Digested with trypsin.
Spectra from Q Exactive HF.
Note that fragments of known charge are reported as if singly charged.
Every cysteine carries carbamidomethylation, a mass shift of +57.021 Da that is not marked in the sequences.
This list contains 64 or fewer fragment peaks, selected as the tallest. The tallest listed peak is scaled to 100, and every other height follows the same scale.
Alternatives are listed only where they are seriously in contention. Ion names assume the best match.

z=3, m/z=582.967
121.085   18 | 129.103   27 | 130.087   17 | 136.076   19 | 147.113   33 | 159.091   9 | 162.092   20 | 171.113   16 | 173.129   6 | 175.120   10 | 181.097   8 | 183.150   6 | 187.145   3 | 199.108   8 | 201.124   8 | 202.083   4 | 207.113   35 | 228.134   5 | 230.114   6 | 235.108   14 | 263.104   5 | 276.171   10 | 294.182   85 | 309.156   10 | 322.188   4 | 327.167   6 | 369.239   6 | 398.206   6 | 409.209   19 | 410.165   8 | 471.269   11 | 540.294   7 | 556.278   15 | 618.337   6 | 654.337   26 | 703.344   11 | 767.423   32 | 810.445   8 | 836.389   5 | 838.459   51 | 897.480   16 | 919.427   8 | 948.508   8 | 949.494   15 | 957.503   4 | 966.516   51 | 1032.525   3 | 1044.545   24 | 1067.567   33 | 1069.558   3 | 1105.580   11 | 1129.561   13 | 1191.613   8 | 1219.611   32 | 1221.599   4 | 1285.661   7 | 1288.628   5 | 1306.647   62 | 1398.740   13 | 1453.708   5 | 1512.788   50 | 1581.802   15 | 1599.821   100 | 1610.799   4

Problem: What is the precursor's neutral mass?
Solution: Taking the proton mass 1.00728 off the m/z and then multiplying by 3 gives 1745.879 Da.

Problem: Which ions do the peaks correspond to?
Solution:
y1	147.113
y2	294.182
y3	409.209
y4	556.278
y5	703.344
y7	919.427
y9	1129.561
y10	1285.661
y11	1398.740
y12	1512.788
y13	1599.821
b2	235.108
b5	618.337
b9	1044.545
b10	1191.613
b12	1453.708
y1-H2O	129.103
y1-NH3	130.087
y2-H2O	276.171
y13-H2O	1581.802
a2	207.113
internal-LS-CO	173.129
internal-LS	201.124
internal-SN	202.083
internal-NL	228.134
internal-FD	263.104
internal-SNLR	471.269

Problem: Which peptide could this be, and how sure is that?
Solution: FSNLRPLSEFFDFK
Certainty: very high, 99%

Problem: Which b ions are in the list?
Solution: b2, b5, b9, b10 and b12.

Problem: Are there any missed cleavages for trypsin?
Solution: Count: 0.

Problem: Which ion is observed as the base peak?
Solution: m/z 1599.821 represents y13, namely the last 13 residues (SNLRPLSEFFDFK), charge 1+.